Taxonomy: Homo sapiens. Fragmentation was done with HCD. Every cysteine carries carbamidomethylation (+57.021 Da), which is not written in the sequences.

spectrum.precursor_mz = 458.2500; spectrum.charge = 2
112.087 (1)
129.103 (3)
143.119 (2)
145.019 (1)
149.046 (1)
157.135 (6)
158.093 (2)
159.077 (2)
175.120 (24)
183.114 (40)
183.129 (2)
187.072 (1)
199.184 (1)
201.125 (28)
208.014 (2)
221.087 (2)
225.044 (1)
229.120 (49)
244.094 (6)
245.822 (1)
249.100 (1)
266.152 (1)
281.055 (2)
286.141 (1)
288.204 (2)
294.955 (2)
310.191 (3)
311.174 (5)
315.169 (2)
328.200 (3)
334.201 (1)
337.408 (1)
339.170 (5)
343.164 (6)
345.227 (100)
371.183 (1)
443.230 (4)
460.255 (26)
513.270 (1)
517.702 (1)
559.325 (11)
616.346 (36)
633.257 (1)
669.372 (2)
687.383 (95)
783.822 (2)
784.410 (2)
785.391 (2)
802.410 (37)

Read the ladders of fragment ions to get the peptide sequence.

A neutral mass of 914.485 Da follows from the precursor at m/z 458.2500 with charge 2+.

With water plus a proton (19.018) as the starting point, the y ladder from the C-terminus reads:
y1 175.120: +156.102 = R
y2 288.204: +113.084 = L/I
y3 345.227: +57.023 = G
y4 460.255: +115.028 = D
y5 559.325: +99.070 = V
y6 616.346: +57.021 = G
y7 687.383: +71.037 = A
y8 802.410: +115.027 = D
From the last y ion to the whole peptide (MH+): 113.08 = L/I

Answer: the peptide is IDAGVDGLR, with calculated mass 914.482 Da. These steps cannot tell L from I.

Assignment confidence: 99%
Fragment matches: 112.087 = immonium R-NH3 | 158.093 = y1-NH3 | 159.077 = int. DA-CO | 175.120 = y1 | 187.072 = int. DA | 201.125 = a2 | 229.120 = b2 | 244.094 = int. DAG | 286.141 = int. DGL | 288.204 = y2 | 328.200 = y3-NH3 | 339.170 = b4-H2O | 343.164 = int. DAGV | 345.227 = y3 | 443.230 = y4-NH3 | 460.255 = y4 | 559.325 = y5 | 616.346 = y6 | 669.372 = y7-H2O | 687.383 = y7 | 785.391 = y8-NH3 | 802.410 = y8